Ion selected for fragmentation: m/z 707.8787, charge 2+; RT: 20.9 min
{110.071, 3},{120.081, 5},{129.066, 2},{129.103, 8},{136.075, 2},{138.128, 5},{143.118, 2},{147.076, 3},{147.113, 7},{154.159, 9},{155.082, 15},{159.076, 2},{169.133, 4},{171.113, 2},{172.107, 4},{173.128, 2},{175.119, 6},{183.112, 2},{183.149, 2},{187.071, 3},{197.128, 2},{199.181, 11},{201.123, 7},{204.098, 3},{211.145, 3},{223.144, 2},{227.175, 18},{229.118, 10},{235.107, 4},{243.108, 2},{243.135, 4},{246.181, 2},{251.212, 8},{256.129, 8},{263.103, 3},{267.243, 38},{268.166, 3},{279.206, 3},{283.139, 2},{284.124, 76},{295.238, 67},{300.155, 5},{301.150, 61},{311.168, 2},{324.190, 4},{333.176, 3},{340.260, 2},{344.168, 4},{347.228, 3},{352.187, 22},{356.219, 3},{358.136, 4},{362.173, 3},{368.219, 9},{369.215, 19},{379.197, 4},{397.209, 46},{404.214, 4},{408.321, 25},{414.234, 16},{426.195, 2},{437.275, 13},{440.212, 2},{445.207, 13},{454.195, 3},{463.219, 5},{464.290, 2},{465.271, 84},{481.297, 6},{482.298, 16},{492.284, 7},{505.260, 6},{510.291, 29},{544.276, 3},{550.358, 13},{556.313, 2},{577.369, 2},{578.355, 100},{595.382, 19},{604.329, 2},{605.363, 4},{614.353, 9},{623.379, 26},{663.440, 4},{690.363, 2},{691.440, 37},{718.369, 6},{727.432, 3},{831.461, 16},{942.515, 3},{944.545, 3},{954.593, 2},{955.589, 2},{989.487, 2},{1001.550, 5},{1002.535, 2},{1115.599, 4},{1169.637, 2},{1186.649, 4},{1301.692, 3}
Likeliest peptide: IDANGILNVTAADK [0.90]
Mods: none
Formula: C60H103N17O22
Monoisotopic mass: 1413.7464 Da
Bond coverage: 11 of 13
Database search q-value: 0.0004
Protein match: Heat shock-related 70 kDa protein 2 (HSPA2, P54652)
Residues: 483-496
Taxon: Homo sapiens
Peptide ends: one end was not made by the enzyme
Order not fixed by the main ion series: I1-D2, A12-D13
Ions assigned: 129.103 (y1-18); 147.113 (y1); 201.123 (a2); 229.118 (b2); 300.155 (b3); 333.176 (y3); 404.214 (y4); 454.195 (b5-17); 492.284 (y10-18^2); 505.260 (y5); 604.329 (y6); 718.369 (y7); 831.461 (y8); 944.545 (y9); 1001.550 (y10); 1115.599 (y11); 1186.649 (y12)

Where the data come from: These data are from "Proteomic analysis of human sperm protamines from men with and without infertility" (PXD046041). Organism(s): Homo sapiens. Sample details: material: sperm; extract: acid-extracted protamines, gel bands of protamine 1 and 2. Digestion of the proteins employed trypsin. Instrument used: Orbitrap Fusion Lumos.